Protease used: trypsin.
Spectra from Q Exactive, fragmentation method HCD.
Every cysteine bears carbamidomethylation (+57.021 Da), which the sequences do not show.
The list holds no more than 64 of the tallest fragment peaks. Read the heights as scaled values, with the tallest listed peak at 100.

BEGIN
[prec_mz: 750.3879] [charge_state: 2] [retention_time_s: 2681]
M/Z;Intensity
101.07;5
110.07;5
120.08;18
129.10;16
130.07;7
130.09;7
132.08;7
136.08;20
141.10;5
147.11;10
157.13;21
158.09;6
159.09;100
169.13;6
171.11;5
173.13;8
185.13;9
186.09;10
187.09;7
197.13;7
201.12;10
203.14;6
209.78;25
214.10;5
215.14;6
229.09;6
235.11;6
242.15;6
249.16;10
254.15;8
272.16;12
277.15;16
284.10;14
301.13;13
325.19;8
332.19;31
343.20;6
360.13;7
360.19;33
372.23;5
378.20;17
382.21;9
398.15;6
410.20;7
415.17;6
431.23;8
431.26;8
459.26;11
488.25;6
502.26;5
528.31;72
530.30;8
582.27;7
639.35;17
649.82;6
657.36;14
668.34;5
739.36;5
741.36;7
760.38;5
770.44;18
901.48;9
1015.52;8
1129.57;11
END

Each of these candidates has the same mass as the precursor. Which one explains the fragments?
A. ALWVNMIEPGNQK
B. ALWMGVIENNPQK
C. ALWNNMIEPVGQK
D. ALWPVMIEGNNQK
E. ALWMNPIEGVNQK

C fits best. Tally of matched b and y ions: 3 for A, 4 for B, 10 for C, 3 for D and 3 for E.

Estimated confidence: firm
Assigned peaks: {"y1 +K": 147.11, "y3 +GQ": 332.19, "y4 +V": 431.26, "y5 +P": 528.31, "y6 +E": 657.36, "y7 +I": 770.44, "y8 +M": 901.48, "y9 +N": 1015.52, "y10 +N": 1129.57, "b2 +AL": 185.13, "y1-H2O": 129.10, "y1-NH3": 130.09, "y6-H2O": 639.35, "y11-NH3++": 649.82, "b5-NH3": 582.27, "a2": 157.13, "internal GQ-CO": 158.09, "internal PV-CO": 169.13, "internal GQ": 186.09, "internal PV": 197.13, "internal NN": 229.09, "internal PVG": 254.15, "internal WN": 301.13, "internal NNM": 360.13, "internal PVGQ": 382.21, "internal WNN": 415.17, "Imm-Q": 101.07, "Imm-W": 159.09}